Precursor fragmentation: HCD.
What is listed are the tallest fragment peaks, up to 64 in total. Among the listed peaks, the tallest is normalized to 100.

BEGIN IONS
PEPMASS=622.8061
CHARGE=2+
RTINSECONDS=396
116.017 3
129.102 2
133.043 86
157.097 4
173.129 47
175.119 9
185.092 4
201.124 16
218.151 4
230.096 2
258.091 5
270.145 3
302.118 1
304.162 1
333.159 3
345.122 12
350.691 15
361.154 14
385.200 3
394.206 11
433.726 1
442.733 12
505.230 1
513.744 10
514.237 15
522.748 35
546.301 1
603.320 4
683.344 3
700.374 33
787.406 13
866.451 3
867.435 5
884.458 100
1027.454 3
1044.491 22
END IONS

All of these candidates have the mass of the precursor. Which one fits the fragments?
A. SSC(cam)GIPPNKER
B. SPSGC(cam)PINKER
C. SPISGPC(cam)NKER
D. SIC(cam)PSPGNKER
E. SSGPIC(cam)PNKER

Candidate D, SIC(cam)PSPGNKER.

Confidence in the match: 99%
Assigned peaks:
immonium C(cam)	133.043
int. PS-CO	157.097
a2+	173.129
y1+	175.119
int. PS	185.092
b2+	201.124
int. C(cam)P-CO	230.096
int. C(cam)P	258.091
y2+	304.162
a3+	333.159
int. C(cam)PS	345.122
y6++	350.691
b3+	361.154
y7-H2O++	385.200
y7++	394.206
y8-H2O++	433.726
y8++	442.733
y9-H2O++	513.744
y9-NH3++	514.237
y9++	522.748
y4+	546.301
y5+	603.320
y6-NH3+	683.344
y6+	700.374
y7+	787.406
y8-H2O+	866.451
y8-NH3+	867.435
y8+	884.458
y9-NH3+	1027.454
y9+	1044.491